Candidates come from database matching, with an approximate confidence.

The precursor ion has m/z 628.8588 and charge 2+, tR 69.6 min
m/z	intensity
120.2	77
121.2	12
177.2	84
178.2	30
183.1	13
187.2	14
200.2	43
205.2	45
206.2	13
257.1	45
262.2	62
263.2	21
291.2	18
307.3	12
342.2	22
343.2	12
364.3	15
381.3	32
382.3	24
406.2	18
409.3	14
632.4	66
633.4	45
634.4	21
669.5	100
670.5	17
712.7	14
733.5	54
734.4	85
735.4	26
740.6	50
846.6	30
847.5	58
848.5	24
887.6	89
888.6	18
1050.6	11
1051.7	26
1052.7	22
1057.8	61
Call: AQGLFAPGVQIR, probability 90%
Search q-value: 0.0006; Protein's organism: Deinococcus radiodurans; Order taken from the database: A1-Q2, P7-R12
Peaks accounted for:
immonium F: 120.2
b2-NH3: 183.1
b2: 200.2
b3: 257.1
y6: 669.5
y6 13C: 670.5
y7: 740.6
y8: 887.6
y8 13C: 888.6
y10: 1057.8

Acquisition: Proteins were proteolysed with trypsin. The data were collected using HCD fragmentation. Fragment masses are of low resolution, good to about 0.5 m/z.